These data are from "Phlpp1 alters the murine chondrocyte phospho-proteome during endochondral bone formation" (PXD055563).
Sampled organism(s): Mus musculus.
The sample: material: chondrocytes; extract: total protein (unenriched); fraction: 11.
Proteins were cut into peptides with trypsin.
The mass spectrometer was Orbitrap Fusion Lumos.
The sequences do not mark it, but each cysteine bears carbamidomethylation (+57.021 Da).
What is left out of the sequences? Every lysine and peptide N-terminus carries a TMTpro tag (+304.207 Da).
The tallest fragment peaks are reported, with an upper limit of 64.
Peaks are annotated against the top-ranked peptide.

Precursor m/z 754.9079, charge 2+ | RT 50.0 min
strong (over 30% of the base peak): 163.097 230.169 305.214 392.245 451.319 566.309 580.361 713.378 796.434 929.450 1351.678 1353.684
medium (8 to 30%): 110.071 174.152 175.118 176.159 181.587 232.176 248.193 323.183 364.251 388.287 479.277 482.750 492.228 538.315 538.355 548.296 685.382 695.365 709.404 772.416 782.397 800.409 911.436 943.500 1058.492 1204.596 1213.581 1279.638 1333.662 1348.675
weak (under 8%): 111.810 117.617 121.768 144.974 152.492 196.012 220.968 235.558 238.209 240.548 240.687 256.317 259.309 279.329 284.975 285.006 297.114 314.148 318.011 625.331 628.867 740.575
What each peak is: 451.319 (y1) | 580.361 (y2) | 709.404 (y3) | 796.434 (y4) | 943.500 (y5) | 392.245 (b1) | 479.277 (b2) | 566.309 (b3) | 713.378 (b4) | 800.409 (b5) | 929.450 (b6) | 1058.492 (b7) | 548.296 (b3-18) | 695.365 (b4-18) | 782.397 (b5-18) | 911.436 (b6-18) | 364.251 (a1) | 538.315 (a3) | 685.382 (a4) | 772.416 (a5) | 305.214 (cleaved tag)
First choice: SSSFSEEK
Confidence: firm
Modifications: only the fixed ones
Precursor mass error: -0.2 ppm
Share of listed intensity explained: 45%
Backbone bonds with an ion: 7 of 7
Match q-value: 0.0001
Source protein: Apoptotic chromatin condensation inducer in the nucleus (Acin1, Q9JIX8)
Taxon: Mus musculus
Measured neutral mass: 1507.801 Da
Order taken from the database: none